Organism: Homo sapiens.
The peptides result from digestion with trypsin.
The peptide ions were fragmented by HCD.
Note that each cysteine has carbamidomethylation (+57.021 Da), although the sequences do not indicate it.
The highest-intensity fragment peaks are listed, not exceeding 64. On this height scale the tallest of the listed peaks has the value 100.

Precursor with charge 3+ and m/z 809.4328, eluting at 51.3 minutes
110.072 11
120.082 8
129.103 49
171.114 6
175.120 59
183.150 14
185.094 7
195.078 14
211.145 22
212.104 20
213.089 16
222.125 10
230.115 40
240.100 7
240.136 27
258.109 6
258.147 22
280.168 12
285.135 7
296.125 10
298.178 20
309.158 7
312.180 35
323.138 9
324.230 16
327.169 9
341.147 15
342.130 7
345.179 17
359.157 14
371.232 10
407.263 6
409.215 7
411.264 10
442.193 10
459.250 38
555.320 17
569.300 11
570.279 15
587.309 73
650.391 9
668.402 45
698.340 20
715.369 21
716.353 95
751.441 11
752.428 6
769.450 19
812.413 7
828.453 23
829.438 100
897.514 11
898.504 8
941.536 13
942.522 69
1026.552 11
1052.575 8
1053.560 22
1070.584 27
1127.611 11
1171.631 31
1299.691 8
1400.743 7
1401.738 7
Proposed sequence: KESPLLTQETQTQLLQ[+0.9840]QFHR, probable, 95%
PTMs: deamidation on Q16
Bonds covered: 17 of 19
Protein: Matrix metalloproteinase-26 (MMP26, Q9NRE1)
Position in protein: 44-63
Species: Homo sapiens
Neutral mass: 2425.277 Da
Identified fragments: H immonium (110.072), F immonium (120.082), y1 (175.120), internal-PL-CO (183.150), internal-SP (185.094), internal-PL (211.145), internal-TQ-H2O (212.104), internal-TQ (230.115), internal-QE-H2O (240.100), b2-H2O (240.136), internal-QE (258.109), b2 (258.147), internal-SPL-H2O (280.168), internal-FH (285.135), internal-SPL (298.178), y2 (312.180), internal-PLL (324.230), b3-H2O (327.169), internal-TQE-H2O (341.147), b3 (345.179), internal-TQE (359.157), internal-SPLL (411.264), y3 (459.250), b5 (555.320), y4-H2O (569.300), y4-NH3 (570.279), y4 (587.309), b6-H2O (650.391), b6 (668.402), y5 (716.353), b7-H2O (751.441), b7-NH3 (752.428), b7 (769.450), y6-NH3 (812.413), y6 (829.438), b8 (897.514), y7 (942.522), b9 (1026.552), y8-NH3 (1053.560), y8 (1070.584), b10 (1127.611), y9 (1171.631), y10 (1299.691), y11 (1400.743), y11+i (1401.738)